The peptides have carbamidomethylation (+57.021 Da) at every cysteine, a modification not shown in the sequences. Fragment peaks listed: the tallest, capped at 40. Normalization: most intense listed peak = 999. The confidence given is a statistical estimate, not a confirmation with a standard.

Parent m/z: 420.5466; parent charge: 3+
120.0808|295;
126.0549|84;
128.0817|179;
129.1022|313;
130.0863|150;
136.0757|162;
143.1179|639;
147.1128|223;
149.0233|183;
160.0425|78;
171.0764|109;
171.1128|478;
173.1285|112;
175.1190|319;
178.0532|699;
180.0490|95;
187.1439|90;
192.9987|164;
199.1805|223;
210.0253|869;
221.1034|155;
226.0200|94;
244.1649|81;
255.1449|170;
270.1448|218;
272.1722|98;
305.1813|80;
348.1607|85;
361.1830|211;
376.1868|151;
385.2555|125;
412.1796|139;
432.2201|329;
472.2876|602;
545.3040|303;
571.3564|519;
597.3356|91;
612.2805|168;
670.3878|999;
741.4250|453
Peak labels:
y1 +R: 175.1190
y3 +GE: 361.1830
y4 +A: 432.2201
y5 +L: 545.3040
Proposed peptide: NDASEVVLAGER, probability 90%
Mass error: +2.1 ppm | Explained intensity: 11% | Taxon: Homo sapiens | Observed mass: 1258.618 Da | Residues the ladder does not order: N1-V7, G10-E11

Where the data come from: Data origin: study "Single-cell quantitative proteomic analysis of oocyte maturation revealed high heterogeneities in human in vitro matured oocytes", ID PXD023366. The sample was sourced from Homo sapiens. Conditions of this sample: material: oocyte (single cell); time: metaphase II; treatment: in vitro maturation. For digestion, trypsin was used. Acquisition: HCD on Q Exactive HF.